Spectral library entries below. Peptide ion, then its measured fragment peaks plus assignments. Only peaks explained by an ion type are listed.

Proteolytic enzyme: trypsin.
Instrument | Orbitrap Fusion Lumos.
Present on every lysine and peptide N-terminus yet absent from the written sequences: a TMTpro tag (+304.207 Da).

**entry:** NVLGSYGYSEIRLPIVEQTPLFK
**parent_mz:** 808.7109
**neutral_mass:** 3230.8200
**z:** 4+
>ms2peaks
(136.0755 211) imm Y
(404.7649 283) y4^2+
(419.2574 195) b1
(451.3200 627) y1
(518.3246 227) b2
(598.3870 999) y2
(631.4071 192) b3
(688.4327 162) b4
(711.4724 274) y3
(775.4646 220) b5
(822.4402 220) b12^2+
(822.9379 274) b12^2+ 13C
(984.0480 498) b15^2+
(995.5467 108) b7
(1033.5884 113) b16^2+
(1098.1107 136) b17^2+
(1204.1470 118) b19-NH3^2+
END
How sure: 99%

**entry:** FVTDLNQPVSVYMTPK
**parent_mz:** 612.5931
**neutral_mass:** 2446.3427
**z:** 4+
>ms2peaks
(136.0753 134) imm Y
(169.1330 88) internal-PV-CO
(197.1278 55) internal-PV
(228.1331 29) internal-LN
(243.1080 57) internal-NQ
(266.1491 196) internal-PVS-H2O
(274.6896 435) y2^2+
(284.1596 115) internal-PVS
(305.2136 53) cleaved tag
(325.2139 39) y3^2+
(383.2271 42) internal-PVSV
(424.2872 20) a1
(451.3192 377) y1
(452.2824 220) b1
(463.2606 14) y5-H2O^2+
(546.2908 27) internal-PVSVY
(548.3719 999) y2
(551.3505 225) b2
(631.4081 21) y3-H2O
(634.3882 40) b3-H2O
(649.4189 97) y3
(652.3979 98) b3
(718.4023 12) y10-H2O^2+
(749.4105 16) b4-H2O
(762.4514 33) y4-H2O
(767.4243 684) b4
(780.4564 46) y4
(852.5134 12) a5
(880.5080 214) b5
(925.5082 26) y5-H2O
(943.5209 35) y5
(966.5559 14) a6
(977.5280 13) b6-NH3
(994.5504 136) b6
(1094.6174 24) a7
(1104.5989 19) b7-H2O
(1105.5845 55) b7-NH3
(1122.6089 264) b7
(1129.6219 14) y7
END
How sure: 99%

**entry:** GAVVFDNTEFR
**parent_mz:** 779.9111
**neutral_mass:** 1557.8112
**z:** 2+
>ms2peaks
(175.1188 279) y1
(305.2141 141) cleaved tag
(322.1877 358) y2
(433.2720 223) b2
(532.3412 269) b3
(631.4096 387) b4
(666.3196 999) y5
(893.5079 240) b6
(928.4199 104) y7
(1027.4829 145) y8
(1126.5533 155) y9
END
How sure: 99%

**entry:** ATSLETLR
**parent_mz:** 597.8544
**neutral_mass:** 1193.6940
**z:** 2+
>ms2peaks
(175.1184 992) y1
(271.1753 206) y2-NH3
(288.2022 179) y2
(305.2152 136) cleaved tag
(348.2578 155) a1
(372.2234 193) y3-NH3
(376.2503 342) b1
(389.2494 722) y3
(431.2126 141) internal-TSLE
(477.2997 111) b2
(518.2945 68) y4
(546.3200 167) b3-H2O
(564.3306 589) b3
(588.8488 256) precursor-H2O^2+
(631.3781 97) y5
(649.4185 160) a4
(659.4041 126) b4-H2O
(677.4135 631) b4
(718.4052 218) y6
(778.4601 105) a5
(806.4554 999) b5
(819.4550 458) y7
(879.5044 48) a6
(889.4955 263) b6-H2O
(907.5038 530) b6
END
How sure: 99%

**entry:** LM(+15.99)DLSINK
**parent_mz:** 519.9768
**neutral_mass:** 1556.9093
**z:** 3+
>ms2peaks
(305.2132 366) cleaved tag
(418.2980 462) b1
(451.3185 465) y1
(501.3349 59) b2-CH4SO
(548.3336 124) y2-NH3
(565.3647 974) y2
(616.3610 433) b3-CH4SO
(678.4448 150) y3
(680.3589 999) b3
(729.4405 59) b4-CH4SO
(747.4737 32) y4-H2O
(748.4582 39) y4-NH3
(765.4781 135) y4
(793.4421 120) b4
(816.4779 76) b5-CH4SO
(852.4805 43) a5
(862.4627 262) b5-H2O
(880.4776 299) b5
END
How sure: 99%